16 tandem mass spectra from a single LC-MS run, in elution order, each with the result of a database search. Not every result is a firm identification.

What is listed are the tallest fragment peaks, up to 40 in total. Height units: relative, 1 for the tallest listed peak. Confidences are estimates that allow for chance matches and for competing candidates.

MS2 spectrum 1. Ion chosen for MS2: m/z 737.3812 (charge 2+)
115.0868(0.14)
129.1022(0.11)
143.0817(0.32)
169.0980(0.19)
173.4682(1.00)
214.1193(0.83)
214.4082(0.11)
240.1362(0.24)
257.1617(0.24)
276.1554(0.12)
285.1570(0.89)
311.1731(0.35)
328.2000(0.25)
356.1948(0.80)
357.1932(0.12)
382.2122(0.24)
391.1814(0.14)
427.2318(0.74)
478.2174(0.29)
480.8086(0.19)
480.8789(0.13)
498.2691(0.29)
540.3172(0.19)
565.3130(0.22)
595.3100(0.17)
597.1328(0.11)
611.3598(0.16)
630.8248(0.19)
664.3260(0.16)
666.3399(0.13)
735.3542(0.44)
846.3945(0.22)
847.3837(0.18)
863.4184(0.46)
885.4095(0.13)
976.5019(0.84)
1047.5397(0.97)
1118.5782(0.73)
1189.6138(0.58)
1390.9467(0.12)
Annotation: 276.16: y2 | 391.18: y3 | 478.22: y4 | 664.33: y5 | 735.35: y6 | 863.42: y7 | 976.50: y8 | 1047.54: y9 | 1118.58: y10 | 1189.61: y11 | 595.31: y11^2 | 630.82: y12^2 | 666.34: y13^2 | 143.08: b2 | 214.12: b3 | 285.16: b4 | 356.19: b5 | 427.23: b6 | 498.27: b7 | 611.36: b8 | 129.10: y1-H2O | 846.39: y7-NH3 | 115.09: a2 | 257.16: a4 | 328.20: a5
Call: AAAAAAALQAK[+58.0055]SDEK (confidence 0.75)
Observed mass: 1472.748 Da

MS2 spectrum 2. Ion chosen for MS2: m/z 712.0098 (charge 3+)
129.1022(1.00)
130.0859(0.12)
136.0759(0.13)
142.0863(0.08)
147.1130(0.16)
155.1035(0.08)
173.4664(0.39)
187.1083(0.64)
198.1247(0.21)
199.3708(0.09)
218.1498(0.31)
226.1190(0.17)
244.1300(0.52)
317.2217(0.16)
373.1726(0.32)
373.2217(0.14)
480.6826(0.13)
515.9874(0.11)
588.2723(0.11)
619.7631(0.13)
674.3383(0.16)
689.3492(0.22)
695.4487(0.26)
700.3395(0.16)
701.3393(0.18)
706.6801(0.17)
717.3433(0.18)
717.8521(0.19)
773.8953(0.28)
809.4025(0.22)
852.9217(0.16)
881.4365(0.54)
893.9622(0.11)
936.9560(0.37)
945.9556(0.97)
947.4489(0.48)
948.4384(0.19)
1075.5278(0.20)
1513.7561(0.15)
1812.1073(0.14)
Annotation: 147.11: y1 | 218.15: y2 | 317.22: y3 | 689.35: y7 | 947.45: y9 | 1075.53: y10 | 717.34: y14^2 | 773.90: y15^2 | 809.40: y16^2 | 852.92: y17^2 | 881.44: y18^2 | 945.96: y19^2 | 244.13: b2 | 373.17: b3 | 588.27: b6 | 701.34: b7 | 129.10: y1-H2O | 130.09: y1-NH3 | 936.96: y19-H2O^2 | 226.12: b2-H2O
Call: GK[+58.0055]EGSALTEGAKEEGGEEVAK (confidence 0.75)
Observed mass: 2133.008 Da

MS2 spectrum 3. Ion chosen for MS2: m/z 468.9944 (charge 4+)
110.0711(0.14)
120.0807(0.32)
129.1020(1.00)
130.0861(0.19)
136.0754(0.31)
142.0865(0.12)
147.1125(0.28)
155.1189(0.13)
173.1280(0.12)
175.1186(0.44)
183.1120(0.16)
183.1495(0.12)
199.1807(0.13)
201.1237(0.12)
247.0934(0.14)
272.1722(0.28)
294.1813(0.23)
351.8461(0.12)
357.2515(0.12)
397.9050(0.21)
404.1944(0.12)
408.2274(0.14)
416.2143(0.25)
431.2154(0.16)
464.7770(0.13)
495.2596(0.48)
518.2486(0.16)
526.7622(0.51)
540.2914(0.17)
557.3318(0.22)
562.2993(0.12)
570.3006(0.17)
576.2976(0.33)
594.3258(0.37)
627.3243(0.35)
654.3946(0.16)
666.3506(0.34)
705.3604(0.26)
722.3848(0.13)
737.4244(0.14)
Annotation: 147.11: y1 | 294.18: y2 | 408.23: y3 | 495.26: y4 | 594.33: y5 | 722.38: y6 | 526.76: b9^2 | 576.30: b10^2 | 129.10: y1-H2O | 130.09: y1-NH3 | 705.36: y6-NH3 | 404.19: b7-H2O^2 | 518.25: b9-NH3^2 | 110.07: imm H | 120.08: imm F
Call: KNK[+58.0055]GDSHLNVQVSNFK (confidence 0.20); K[+58.0055]NKGDSHLNVQVSNFK (confidence 0.15)
Observed mass: 1871.948 Da

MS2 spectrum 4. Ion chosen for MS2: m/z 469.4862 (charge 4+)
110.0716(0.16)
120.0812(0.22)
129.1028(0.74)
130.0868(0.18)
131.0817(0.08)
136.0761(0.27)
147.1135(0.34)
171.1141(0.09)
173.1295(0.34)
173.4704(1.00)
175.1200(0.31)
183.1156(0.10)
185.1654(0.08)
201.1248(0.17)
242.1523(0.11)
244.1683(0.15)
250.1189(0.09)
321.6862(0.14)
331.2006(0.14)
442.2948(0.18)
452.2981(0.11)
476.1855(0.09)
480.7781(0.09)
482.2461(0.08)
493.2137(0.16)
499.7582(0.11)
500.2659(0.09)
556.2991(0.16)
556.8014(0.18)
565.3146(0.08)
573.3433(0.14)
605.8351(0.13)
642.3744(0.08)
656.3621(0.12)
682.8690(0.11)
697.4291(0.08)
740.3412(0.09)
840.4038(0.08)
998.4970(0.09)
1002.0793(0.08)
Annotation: 147.11: y1 | 998.50: y8 | 499.76: y8^2 | 556.30: y9^2 | 605.84: y10^2 | 656.36: y11^2 | 493.21: b5 | 129.10: y1-H2O | 130.09: y1-NH3 | 321.69: y5-H2O^2 | 682.87: y12-H2O^2 | 476.19: b5-NH3 | 131.08: a2 | 110.07: imm H | 136.08: imm Y | 556.80: y9^2 M+1
Call: ASGNYATVISHNPETK[+58.0055]K (confidence 0.35)
Observed mass: 1873.916 Da

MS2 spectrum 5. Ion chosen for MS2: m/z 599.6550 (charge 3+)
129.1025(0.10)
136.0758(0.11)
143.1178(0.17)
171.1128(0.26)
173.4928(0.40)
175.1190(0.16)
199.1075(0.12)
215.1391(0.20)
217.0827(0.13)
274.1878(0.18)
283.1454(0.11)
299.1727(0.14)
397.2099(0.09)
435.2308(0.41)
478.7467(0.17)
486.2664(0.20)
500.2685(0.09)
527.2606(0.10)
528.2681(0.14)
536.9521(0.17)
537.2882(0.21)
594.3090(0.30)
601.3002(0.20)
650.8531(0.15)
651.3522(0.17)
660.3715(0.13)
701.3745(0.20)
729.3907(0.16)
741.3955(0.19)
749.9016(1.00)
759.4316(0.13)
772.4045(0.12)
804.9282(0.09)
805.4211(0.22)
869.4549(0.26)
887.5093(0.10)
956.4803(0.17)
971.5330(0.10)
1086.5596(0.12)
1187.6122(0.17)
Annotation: 175.12: y1 | 274.19: y2 | 729.39: y7 | 971.53: y9 | 486.27: y9^2 | 1086.56: y10 | 1187.61: y11 | 594.31: y11^2 | 650.85: y12^2 | 701.37: y13^2 | 749.90: y14^2 | 500.27: y14^3 | 171.11: b2 | 299.17: b3 | 741.40: y14-NH3^2 | 804.93: y15-H2O^2 | 805.42: y15-NH3^2 | 143.12: a2 | 199.11: int. PT | 215.14: int. TI | 217.08: int. TD | 528.27: int. PTITD | 651.35: y12^2 M+1
Call: VAQPTITDNKD[-18.0106]GTVTVR (confidence 0.40); VAQPTITDNKDGTVT[-18.0106]VR (confidence 0.25); VAQPTITDNKDGT[-18.0106]VTVR (confidence 0.25)
Organism: Homo sapiens
Observed mass: 1795.943 Da

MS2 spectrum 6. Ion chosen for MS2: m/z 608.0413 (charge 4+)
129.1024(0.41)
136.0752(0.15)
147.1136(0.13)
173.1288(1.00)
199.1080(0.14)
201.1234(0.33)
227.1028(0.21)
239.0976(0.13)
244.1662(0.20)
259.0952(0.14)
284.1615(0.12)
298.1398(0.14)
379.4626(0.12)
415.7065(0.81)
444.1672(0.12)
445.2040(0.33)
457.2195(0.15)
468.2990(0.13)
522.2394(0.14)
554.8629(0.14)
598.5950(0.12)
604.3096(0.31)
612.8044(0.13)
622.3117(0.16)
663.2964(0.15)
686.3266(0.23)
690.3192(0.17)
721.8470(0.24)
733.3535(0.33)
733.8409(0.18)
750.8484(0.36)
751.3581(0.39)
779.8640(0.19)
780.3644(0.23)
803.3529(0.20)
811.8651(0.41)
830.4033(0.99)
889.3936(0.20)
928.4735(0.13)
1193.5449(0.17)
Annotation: 147.11: y1 | 604.31: y7 | 733.35: y8 | 830.40: y9 | 415.71: y9^2 | 928.47: b8 | 686.33: b13^2 | 750.85: b14^2 | 129.10: y1-H2O | 612.80: b12-H2O^2 | 298.14: int. PEA
Call: KK[+58.0055]GQEADLEAGGEEVPEANGSAGK (confidence 0.30)
Observed mass: 2428.136 Da

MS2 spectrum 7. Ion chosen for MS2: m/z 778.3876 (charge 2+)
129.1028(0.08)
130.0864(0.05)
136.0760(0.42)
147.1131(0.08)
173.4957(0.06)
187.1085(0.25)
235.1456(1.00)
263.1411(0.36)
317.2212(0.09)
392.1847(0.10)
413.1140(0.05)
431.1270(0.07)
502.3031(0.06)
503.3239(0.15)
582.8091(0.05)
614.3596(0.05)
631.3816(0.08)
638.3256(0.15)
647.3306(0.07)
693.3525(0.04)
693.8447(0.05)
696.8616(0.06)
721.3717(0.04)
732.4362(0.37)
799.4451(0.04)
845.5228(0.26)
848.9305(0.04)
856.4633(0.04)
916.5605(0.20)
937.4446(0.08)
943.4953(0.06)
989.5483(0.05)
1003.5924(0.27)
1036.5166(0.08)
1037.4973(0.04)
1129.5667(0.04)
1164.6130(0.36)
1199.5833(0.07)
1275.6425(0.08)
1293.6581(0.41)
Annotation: 147.11: y1 | 317.22: y3 | 503.32: y4 | 631.38: y5 | 732.44: y6 | 845.52: y7 | 916.56: y8 | 1003.59: y9 | 502.30: y9^2 | 1164.61: y10 | 582.81: y10^2 | 1293.66: y11 | 647.33: y11^2 | 696.86: y12^2 | 263.14: b2 | 392.18: b3 | 129.10: y1-H2O | 130.09: y1-NH3 | 614.36: y5-NH3 | 1275.64: y11-H2O | 638.33: y11-H2O^2 | 235.15: a2 | 136.08: imm Y
Call: YVEC[+58.0055]SALTQK[+58.0055]GLK (confidence 0.75)
Observed mass: 1554.761 Da

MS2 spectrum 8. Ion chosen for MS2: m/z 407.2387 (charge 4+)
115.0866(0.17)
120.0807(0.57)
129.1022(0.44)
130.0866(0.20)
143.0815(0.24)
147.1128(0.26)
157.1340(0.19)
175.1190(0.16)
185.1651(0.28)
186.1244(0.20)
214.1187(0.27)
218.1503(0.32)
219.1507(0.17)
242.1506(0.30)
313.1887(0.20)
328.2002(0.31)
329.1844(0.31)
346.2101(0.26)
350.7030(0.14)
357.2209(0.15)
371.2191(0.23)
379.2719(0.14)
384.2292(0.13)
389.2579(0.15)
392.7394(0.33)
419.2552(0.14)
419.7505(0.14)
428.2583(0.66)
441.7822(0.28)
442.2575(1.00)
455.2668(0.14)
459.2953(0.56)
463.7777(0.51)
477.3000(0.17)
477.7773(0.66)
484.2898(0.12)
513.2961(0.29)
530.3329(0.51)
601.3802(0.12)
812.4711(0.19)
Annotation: 147.11: y1 | 218.15: y2 | 346.21: y3 | 459.30: y4 | 530.33: y5 | 601.38: y6 | 484.29: b4 | 371.22: b6^2 | 812.47: b7 | 442.26: b8^2 | 477.78: b9^2 | 513.30: b10^2 | 129.10: y1-H2O | 130.09: y1-NH3 | 329.18: y3-NH3 | 328.20: y7-NH3^2 | 115.09: int. AA-CO | 143.08: int. AA | 214.12: int. AAA | 242.15: int. LQ | 313.19: int. ALQ | 384.23: int. AALQ
Call: LRVDK[+58.0055]AAAAAAALQAK (confidence 0.75)
Observed mass: 1624.926 Da

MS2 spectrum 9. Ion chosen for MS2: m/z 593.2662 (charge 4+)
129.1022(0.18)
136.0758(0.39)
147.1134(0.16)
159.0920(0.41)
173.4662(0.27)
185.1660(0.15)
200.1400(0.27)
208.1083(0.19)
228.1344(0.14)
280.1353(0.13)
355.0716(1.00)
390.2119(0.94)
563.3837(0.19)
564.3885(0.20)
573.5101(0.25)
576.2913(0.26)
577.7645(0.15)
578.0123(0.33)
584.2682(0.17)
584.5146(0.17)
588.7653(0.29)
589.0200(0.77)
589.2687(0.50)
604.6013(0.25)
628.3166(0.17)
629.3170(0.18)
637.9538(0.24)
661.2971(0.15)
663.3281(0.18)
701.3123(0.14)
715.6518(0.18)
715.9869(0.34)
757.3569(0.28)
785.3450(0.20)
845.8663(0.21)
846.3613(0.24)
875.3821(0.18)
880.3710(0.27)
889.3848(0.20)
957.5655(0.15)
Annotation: 390.21: y4 | 576.29: y5 | 663.33: y6 | 604.60: y17^3 | 661.30: y19^3 | 715.65: y20^3 | 280.14: y5-NH3^2 | 208.11: b2-H2O | 628.32: b6-H2O | 757.36: b7-H2O | 845.87: b16-NH3^2 | 588.77: parent-H2O^4 | 136.08: imm Y | 159.09: imm W | 589.02: parent-H2O^4 M+1 | 589.27: parent-H2O^4 M+2 | 715.99: y20^3 M+1 | 846.36: b16-NH3^2 M+1
Call: QPYAVSELAGHQTSAESWGTGR plus a calcium ion in place of two protons (+37.947 Da), site not determined (confidence 0.40)
Observed mass: 2369.036 Da

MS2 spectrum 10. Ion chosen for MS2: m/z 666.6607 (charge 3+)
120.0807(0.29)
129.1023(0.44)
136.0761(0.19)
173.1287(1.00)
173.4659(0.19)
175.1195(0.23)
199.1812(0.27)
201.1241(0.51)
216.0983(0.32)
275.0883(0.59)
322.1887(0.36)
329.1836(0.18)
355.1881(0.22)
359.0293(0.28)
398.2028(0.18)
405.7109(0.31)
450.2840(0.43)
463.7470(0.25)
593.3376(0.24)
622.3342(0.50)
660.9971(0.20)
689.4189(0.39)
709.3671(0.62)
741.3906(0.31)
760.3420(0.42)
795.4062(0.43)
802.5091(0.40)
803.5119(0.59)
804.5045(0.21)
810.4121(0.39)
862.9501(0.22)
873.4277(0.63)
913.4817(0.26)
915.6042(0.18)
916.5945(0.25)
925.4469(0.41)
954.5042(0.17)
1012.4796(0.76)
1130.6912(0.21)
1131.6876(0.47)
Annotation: no ion series assigned
Call: unidentified
Observed mass: 1996.960 Da

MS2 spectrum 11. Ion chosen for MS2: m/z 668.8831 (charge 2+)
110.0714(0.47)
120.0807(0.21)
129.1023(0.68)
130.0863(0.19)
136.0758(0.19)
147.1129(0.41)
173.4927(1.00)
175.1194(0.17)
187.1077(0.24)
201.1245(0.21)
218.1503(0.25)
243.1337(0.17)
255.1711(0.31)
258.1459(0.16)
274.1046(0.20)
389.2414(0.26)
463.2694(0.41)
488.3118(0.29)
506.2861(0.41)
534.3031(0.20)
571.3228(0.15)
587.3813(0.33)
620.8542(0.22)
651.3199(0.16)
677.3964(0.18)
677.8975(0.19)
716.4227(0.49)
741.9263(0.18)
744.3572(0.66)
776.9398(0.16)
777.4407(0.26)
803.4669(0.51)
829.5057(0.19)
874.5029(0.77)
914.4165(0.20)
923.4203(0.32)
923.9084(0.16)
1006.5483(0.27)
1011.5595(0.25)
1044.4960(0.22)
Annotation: 147.11: y1 | 218.15: y2 | 803.47: y8 | 874.50: y9 | 1011.56: y10 | 506.29: y10^2 | 255.17: b2 | 463.27: b4 | 534.30: b5 | 1006.55: b10 | 129.10: y1-H2O | 130.09: y1-NH3 | 201.12: y2-NH3 | 258.15: int. GSL | 110.07: imm H
Call: [+27.9949]-LIAHAGSLTNLAK (confidence 0.90)
Formula: C59H101N17O18
Bonds covered: 7 of 12
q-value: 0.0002
Organism: Homo sapiens
Observed mass: 1335.752 Da

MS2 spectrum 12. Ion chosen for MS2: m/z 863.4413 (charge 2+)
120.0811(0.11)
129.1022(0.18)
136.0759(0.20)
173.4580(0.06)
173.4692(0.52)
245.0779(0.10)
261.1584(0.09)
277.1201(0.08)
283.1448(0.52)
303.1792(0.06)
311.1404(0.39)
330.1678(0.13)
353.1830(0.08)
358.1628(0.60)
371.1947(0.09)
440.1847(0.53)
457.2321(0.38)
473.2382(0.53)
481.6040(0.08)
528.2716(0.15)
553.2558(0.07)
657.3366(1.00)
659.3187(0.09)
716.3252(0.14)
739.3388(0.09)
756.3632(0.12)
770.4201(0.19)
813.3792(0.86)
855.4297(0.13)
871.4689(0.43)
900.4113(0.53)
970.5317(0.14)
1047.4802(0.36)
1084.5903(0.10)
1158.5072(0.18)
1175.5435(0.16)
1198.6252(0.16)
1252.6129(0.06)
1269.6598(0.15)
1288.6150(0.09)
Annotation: 303.18: y2 | 657.34: y6 | 770.42: y7 | 871.47: y8 | 970.53: y9 | 1084.59: y10 | 1198.63: y11 | 1269.66: y12 | 245.08: b2 | 358.16: b3 | 457.23: b4 | 528.27: b5 | 756.36: b7 | 855.43: b8 | 739.34: b7-NH3 | 330.17: a3
Call: [+27.9949]-SELVANNVTLPAGEQR (confidence 0.85)
Formula: C72H120N22O27
Bonds covered: 10 of 15
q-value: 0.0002
Organism: Homo sapiens
Observed mass: 1724.868 Da

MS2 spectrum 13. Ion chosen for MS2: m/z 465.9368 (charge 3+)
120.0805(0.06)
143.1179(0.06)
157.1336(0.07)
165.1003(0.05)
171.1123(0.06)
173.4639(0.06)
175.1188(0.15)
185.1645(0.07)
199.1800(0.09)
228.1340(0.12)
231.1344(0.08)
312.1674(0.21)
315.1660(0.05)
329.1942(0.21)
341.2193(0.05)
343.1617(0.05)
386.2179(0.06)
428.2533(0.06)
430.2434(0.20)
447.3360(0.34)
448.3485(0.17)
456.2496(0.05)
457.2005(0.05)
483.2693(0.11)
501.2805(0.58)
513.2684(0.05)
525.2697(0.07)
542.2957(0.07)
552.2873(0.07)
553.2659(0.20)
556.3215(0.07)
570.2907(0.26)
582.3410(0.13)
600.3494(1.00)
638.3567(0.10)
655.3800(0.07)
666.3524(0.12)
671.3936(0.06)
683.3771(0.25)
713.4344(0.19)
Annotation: 175.12: y1 | 329.19: y3 | 165.10: y3^2 | 430.24: y4 | 501.28: y5 | 600.35: y6 | 713.43: y7 | 171.11: b2 | 343.16: b4 | 456.25: b5 | 570.29: b6 | 683.38: b7 | 312.17: y3-NH3 | 483.27: y5-H2O | 582.34: y6-H2O | 552.29: b6-H2O | 553.27: b6-NH3 | 666.35: b7-NH3 | 143.12: a2 | 315.17: a4 | 428.25: a5 | 542.30: a6 | 655.38: a7 | 228.13: int. IN | 341.22: int. INI
Call: LGN[+0.9840]GINIIVATPGR (confidence 0.95)
Formula: C61H106N18O19
Bonds covered: 10 of 13
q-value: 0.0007
Organism: Homo sapiens
Observed mass: 1394.789 Da

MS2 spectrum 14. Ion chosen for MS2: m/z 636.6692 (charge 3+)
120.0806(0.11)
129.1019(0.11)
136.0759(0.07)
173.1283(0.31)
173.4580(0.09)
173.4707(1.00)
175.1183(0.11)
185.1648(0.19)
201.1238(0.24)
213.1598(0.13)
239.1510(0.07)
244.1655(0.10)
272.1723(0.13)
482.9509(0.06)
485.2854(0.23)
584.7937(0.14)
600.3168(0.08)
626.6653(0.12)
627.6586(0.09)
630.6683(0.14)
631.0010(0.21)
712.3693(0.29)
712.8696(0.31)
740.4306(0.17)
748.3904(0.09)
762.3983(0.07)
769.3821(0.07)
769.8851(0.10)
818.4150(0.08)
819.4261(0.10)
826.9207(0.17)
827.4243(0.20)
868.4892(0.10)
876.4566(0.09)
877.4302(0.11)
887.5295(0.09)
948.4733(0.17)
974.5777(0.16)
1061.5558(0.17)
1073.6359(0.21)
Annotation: 175.12: y1 | 272.17: y2 | 485.29: y4 | 584.79: y10^2 | 762.40: y13^2 | 826.92: y14^2 | 740.43: b6 | 868.49: b7 | 712.37: b12^2 | 769.38: b13^2 | 818.42: y14-NH3^2 | 239.15: b2-NH3 | 120.08: b2-NH3^2 | 630.67: parent-H2O^3 | 631.00: parent-NH3^3 | 712.87: b12^2 M+1 | 769.89: b13^2 M+1 | 827.42: y14^2 M+1
Call: VRELLEQISAFDNVPR, carrying a sodium ion in place of a proton (+21.982 Da) at an undetermined site (confidence 0.90)
Organism: Homo sapiens
Observed mass: 1906.986 Da

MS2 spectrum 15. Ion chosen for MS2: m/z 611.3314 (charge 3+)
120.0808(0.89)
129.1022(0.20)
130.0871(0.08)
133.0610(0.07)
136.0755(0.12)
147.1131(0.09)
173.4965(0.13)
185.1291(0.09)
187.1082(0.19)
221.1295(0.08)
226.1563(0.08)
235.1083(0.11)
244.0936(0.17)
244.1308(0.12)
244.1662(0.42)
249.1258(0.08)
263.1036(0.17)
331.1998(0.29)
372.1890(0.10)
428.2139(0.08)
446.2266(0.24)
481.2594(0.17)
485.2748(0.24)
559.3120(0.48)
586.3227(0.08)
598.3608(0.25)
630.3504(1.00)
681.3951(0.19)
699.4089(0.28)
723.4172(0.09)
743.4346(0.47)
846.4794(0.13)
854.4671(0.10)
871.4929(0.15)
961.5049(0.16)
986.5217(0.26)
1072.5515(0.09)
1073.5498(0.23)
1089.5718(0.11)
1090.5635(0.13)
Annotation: 147.11: y1 | 244.17: y2 | 331.20: y3 | 446.23: y4 | 559.31: y5 | 630.35: y6 | 743.43: y7 | 871.49: y8 | 986.52: y9 | 372.19: b4 | 485.27: b5 | 598.36: b6 | 699.41: b7 | 846.48: b8 | 961.50: b9 | 481.26: b9^2 | 1089.57: b10 | 129.10: y1-H2O | 130.09: y1-NH3 | 226.16: y2-H2O | 428.21: y4-H2O | 854.47: y8-NH3 | 681.40: b7-H2O | 185.13: int. LA | 221.13: int. TF-CO | 235.11: int. FD-CO | 244.09: int. DQ | 244.13: int. GK[+58.0055] | 249.13: int. TF | 263.10: int. FD | 120.08: imm F
Call: AGGK[+58.0055]ILTFDQLALDSPK (confidence 0.65)
Observed mass: 1830.972 Da

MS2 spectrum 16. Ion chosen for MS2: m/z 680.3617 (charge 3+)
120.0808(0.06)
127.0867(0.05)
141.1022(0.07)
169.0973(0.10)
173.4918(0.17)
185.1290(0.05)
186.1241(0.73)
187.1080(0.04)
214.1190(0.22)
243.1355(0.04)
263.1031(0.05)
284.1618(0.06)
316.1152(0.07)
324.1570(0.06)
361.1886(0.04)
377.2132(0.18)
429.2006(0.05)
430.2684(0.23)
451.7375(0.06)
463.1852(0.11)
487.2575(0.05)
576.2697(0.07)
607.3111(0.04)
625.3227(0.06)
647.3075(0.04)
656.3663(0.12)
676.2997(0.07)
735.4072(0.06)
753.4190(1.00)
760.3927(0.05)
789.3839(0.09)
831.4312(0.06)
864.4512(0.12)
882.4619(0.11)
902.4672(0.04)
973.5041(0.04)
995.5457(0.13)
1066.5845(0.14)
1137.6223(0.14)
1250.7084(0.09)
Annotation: 430.27: y3 | 656.37: y5 | 753.42: y6 | 377.21: y6^2 | 882.46: y7 | 995.55: y8 | 1066.58: y9 | 1137.62: y10 | 1250.71: y11 | 214.12: b2 | 361.19: b3 | 676.30: b6 | 789.38: b7 | 902.47: b8 | 973.50: b9 | 735.41: y6-H2O | 864.45: y7-H2O | 186.12: a2 | 185.13: int. AI | 243.14: int. LE | 263.10: int. FD | 284.16: int. PK[+58.0055] | 316.12: int. DEA | 324.16: int. EPP | 429.20: int. DEAI | 463.19: int. FDEA | 607.31: int. PPEPK[+58.0055] | 120.08: imm F
Call: NVFDEAILAALEPPEPK[+58.0055]K (confidence 0.50); NVFDEAILAALEPPEPKK[+58.0055] (confidence 0.20)
Observed mass: 2038.063 Da

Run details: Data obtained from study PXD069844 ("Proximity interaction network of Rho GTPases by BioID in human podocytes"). Source species: Homo sapiens. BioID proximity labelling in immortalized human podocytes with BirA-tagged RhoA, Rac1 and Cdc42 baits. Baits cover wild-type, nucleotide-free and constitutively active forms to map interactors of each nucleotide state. Sample conditions: material: immortalized podocytes, streptavidin pulldown; treatment: BioID bait Cdc42; genotype: wild type. Enzymatic digestion was performed using trypsin. Instrument of acquisition: Orbitrap Fusion.